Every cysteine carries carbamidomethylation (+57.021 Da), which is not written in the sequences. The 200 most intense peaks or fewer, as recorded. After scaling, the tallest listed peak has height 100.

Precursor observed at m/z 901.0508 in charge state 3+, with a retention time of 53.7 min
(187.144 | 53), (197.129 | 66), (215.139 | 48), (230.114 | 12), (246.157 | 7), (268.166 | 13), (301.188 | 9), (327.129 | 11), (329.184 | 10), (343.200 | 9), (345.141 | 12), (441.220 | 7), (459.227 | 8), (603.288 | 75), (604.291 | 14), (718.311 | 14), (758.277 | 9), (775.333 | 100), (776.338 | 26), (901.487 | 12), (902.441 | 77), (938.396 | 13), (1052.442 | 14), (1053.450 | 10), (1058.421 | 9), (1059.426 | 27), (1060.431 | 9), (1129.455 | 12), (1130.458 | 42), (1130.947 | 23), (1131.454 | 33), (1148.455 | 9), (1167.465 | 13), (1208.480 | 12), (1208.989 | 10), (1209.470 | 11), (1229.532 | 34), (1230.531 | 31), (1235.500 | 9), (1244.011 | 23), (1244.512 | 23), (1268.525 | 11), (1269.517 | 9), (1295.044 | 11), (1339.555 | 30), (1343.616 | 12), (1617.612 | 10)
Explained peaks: y6 603.288; y7 +D 718.311; y8 +G 775.333; y9 +Y 938.396; y10 +N 1052.442; y11 +D 1167.465; y12 +T 1268.525; y13 +A 1339.555; y20++ 1130.458; y22++ +GV 1208.480; y23++ +A 1244.011; b2 +IT 215.139; b4 +AG 343.200; y23-NH3++ 1235.500; b2-H2O 197.129; b3-H2O 268.166; a2 187.144; internal TAG 230.114; internal TAGV 329.184; y6 13C 604.291; y8 13C 776.338; y10 13C 1053.450; y22++ 13C 1208.989; y23++ 13C 1244.512
Putative IDs:
#1 ITAGVDFNEHDYATDNYGDGANADR - confident
Elemental formula: C113H161N33O45
Precursor mass error: -0.7 ppm
Matched intensity: 62%
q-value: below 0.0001
Species: Paracoccus denitrificans
Stretches of unproven order: I1-T2, D6-Y12, G20-R25

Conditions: The sample derives from Paracoccus denitrificans PD1222. Proteolytic enzyme: trypsin. The instrument was Q Exactive.